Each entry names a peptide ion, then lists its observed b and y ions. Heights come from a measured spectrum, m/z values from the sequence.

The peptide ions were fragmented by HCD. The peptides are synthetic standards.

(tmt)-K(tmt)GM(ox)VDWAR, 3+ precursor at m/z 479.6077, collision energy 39
175.119  73 "y1"
246.156  6 "y2"
294.218  10 "b1++"
322.728  6 "b2++"
396.246  4 "b3++"
432.235  100 "y3"
503.294  27 "b5++"
547.262  6 "y4"
596.333  4 "b6++"
631.852  2 "b7++"
646.331  6 "y5"

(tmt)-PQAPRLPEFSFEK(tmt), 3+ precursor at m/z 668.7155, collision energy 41
376.276  100 "y1"
390.240  53 "b5++"
455.282  65 "b2"
505.318  42 "y2"
526.319  98 "b3"
559.830  30 "b8++"
623.371  6 "b4"
652.387  49 "y3"
676.880  13 "b10++"
739.419  72 "y4"
739.914  24 "y10++"
775.432  12 "y11++"
814.935  16 "b12++"
839.462  9 "y12++"
886.487  74 "y5"
1015.530  20 "y6"
1112.583  79 "y7"
1225.667  13 "y8"

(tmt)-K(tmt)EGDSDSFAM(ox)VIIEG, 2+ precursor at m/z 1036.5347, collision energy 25
205.082  1 "y2"
318.166  2 "y3"
431.250  1 "y4"
530.318  1 "y5"
662.843  2 "b8++"
698.361  5 "b9++"
771.879  28 "b10++"
821.413  66 "b11++"
877.955  100 "b12++"
888.519  6 "b4"
934.497  47 "b13++"
999.019  35 "b14++"
1090.578  5 "b6"
1324.678  1 "b8"
1395.716  2 "b9"
1542.751  1 "b10"
1641.819  2 "b11"
1754.904  1 "b12"

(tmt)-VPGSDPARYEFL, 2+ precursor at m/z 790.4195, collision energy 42
132.102  2 "y1"
279.170  7 "y2"
329.239  100 "b1"
426.291  1 "b2"
483.313  2 "b3"
505.285  2 "b8++"
570.345  2 "b4"
685.372  31 "b5"
727.377  3 "y5"
798.414  2 "y6"
853.462  2 "b7"
895.467  94 "y7"
1154.548  2 "y10"
1251.600  15 "y11"

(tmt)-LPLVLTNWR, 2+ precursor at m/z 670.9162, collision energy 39
175.119  21 "y1"
343.254  87 "b1"
361.198  6 "y2"
440.307  4 "b2"
475.241  3 "y3"
553.391  15 "b3"
576.289  6 "y4"
652.460  23 "b4"
689.373  9 "y5"
765.544  10 "b5"
788.441  10 "y6"
866.591  5 "b6"
901.525  7 "y7"
980.634  5 "b7"
998.578  100 "y8"

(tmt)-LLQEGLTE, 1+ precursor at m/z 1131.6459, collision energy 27
249.108  3 "y2"
343.254  40 "b1"
456.338  56 "b2"
548.256  3 "y5"
584.397  57 "b3"
676.315  4 "y6"
713.440  84 "b4"
770.461  41 "b5"
789.399  9 "y7"
883.545  100 "b6"
984.593  62 "b7"

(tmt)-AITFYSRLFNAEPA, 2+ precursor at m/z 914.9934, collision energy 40
187.108  57 "y2"
301.207  100 "b1"
414.291  38 "b2"
515.339  30 "b3"
534.806  8 "b7++"
591.348  2 "b8++"
662.407  37 "b4"
664.882  3 "b9++"
721.903  11 "b10++"
757.422  4 "b11++"
821.943  5 "b12++"
825.471  23 "b5"
870.470  2 "b13++"
912.503  10 "b6"
917.484  3 "y8"
1004.516  3 "y9"
1068.604  2 "b7"
1167.579  3 "y10"
1314.648  5 "y11"
1415.695  6 "y12"
1528.779  3 "y13"

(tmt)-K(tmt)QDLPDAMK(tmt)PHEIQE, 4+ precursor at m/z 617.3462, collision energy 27
148.060  7 "y1"
276.119  11 "y2"
294.218  2 "b1++"
389.203  4 "y3"
415.760  19 "b3++"
472.302  8 "b4++"
555.311  2 "y7++"
572.342  100 "b9+++"
578.342  28 "b6++"
604.693  2 "b10+++"
650.380  24 "b11+++"
655.305  1 "y5"
656.350  9 "y9++"
679.381  3 "b8++"
693.394  36 "b12+++"
731.089  28 "b13+++"
752.357  12 "y6"
762.390  1 "y11++"
773.775  3 "b14+++"
818.932  2 "y12++"

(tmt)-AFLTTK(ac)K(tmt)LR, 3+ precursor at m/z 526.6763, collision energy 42
175.119  100 "y1"
288.203  12 "y2"
301.207  65 "b1"
408.287  7 "y4++"
448.276  90 "b2"
458.811  6 "y5++"
509.335  8 "y6++"
561.360  53 "b3"
565.877  14 "y7++"
639.411  21 "y8++"
645.913  31 "b7++"
662.407  26 "b4"
702.455  28 "b8++"
763.455  15 "b5"
815.566  7 "y4"
916.614  10 "y5"
933.561  7 "b6"
1017.662  18 "y6"
1130.746  6 "y7"

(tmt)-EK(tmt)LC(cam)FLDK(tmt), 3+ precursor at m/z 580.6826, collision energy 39
358.739  29 "b2++"
359.213  22 "b1"
376.276  100 "y1"
415.281  19 "b3++"
491.303  32 "y2"
495.296  41 "b4++"
568.831  22 "b5++"
604.387  19 "y3"
625.373  9 "b6++"
682.886  30 "b7++"
691.418  11 "y7++"
716.471  4 "b2"
751.455  14 "y4"
829.555  3 "b3"
911.486  10 "y5"
989.585  1 "b4"
1024.570  6 "y6"
1136.654  2 "b5"
1364.765  1 "b7"

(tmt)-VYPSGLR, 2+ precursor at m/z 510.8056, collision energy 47
175.119  100 "y1"
265.158  2 "y5++"
288.203  4 "y2"
329.239  79 "b1"
345.224  6 "y3"
432.257  6 "y4"
492.302  67 "b2"
529.309  23 "y5"
589.355  3 "b3"
676.387  11 "b4"
692.373  11 "y6"
733.408  13 "b5"

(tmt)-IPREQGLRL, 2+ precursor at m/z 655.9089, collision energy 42
132.102  3 "y1"
288.203  7 "y2"
343.254  100 "b1"
363.229  3 "b4++"
401.287  2 "y3"
427.258  3 "b5++"
440.307  2 "b2"
455.769  5 "b6++"
458.309  7 "y4"
484.785  21 "y8++"
512.311  6 "b7++"
586.367  20 "y5"
590.362  19 "b8++"
596.408  5 "b3"
715.410  7 "y6"
725.451  7 "b4"
853.509  2 "b5"
910.531  5 "b6"
968.564  10 "y8"